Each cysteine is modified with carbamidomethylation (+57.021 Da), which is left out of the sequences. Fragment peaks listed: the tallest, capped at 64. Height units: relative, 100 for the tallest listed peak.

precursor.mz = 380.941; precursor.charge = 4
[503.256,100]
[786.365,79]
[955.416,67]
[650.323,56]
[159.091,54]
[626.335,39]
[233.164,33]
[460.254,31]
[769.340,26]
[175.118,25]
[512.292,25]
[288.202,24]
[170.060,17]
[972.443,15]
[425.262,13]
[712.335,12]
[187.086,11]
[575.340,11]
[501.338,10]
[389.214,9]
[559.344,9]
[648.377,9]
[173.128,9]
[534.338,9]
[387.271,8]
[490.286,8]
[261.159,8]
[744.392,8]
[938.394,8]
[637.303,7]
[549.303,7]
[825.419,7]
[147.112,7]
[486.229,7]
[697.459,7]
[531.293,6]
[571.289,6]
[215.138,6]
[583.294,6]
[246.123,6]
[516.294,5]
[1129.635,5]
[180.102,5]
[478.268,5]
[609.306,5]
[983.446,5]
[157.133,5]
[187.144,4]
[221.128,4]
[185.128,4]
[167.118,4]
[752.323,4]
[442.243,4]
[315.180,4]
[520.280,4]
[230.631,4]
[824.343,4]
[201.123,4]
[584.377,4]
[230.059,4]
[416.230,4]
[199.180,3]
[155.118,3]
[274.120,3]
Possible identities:
#1 KTFTAWCNSHLR (0.99)
PTMs: only the fixed ones
Molecular formula: C67H101N21O18S
Calculated monoisotopic mass: 1519.7354 Da
Matched intensity: 47%
Bond coverage: 8 of 11
Neutral mass: 1519.735 Da
Assignments: y1 at 175.118, y2 at 288.202, y3 at 425.262, y4 at 512.292, y5 at 626.335, y6 at 786.365, y7 at 972.443, b4 at 478.268, b5 at 549.303, y5-NH3 at 609.306, y6-NH3 at 769.340, y7-NH3 at 955.416, b4-H2O at 460.254, b4-H2O^2 at 230.631, b5-H2O at 531.293, Imm-W at 159.091

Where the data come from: Sample source (organism): Homo sapiens. Experimental condition: material: kidney glomeruli (laser-microdissected, FFPE biopsy); clinical group: membranous nephropathy. Protein digestion was performed with trypsin. Which instrument? Q Exactive.